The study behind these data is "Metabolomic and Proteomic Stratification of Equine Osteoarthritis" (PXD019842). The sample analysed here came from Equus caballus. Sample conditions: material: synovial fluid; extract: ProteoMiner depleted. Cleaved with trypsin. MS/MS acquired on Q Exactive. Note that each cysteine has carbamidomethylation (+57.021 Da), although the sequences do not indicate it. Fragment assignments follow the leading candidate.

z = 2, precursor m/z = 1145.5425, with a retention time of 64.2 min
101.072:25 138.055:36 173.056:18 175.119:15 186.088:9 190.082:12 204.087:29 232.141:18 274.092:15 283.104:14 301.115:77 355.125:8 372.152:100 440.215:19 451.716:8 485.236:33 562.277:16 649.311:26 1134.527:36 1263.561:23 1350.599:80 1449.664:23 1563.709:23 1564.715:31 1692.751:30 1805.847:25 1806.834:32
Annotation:
372.152	b4
1350.599	y13
301.115	b3
1134.527	y11
485.236	b5
1806.834	y17 isotope
1564.715	y15 isotope
1692.751	y16
649.311	y6
101.072	imm Q
1805.847	y17
1263.561	y12
1563.709	y15
1449.664	y14
232.141	y2
173.056	b2
562.277	y5
175.119	y1
283.104	b3-H2O
186.088	internal-GQ
355.125	b4-NH3
Peptide call: DGQAILENVSEGGEELSGCLGR
Confidence: high
Mods: only the fixed ones
Monoisotopic mass: 2289.0543 Da
Intensity explained: 85%
Backbone bonds with an ion: 14 of 21
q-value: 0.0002
Species: Equus caballus
Measured neutral mass: 2289.070 Da
Order not fixed by the main ion series: D1-G2, G12-L16, G18-L20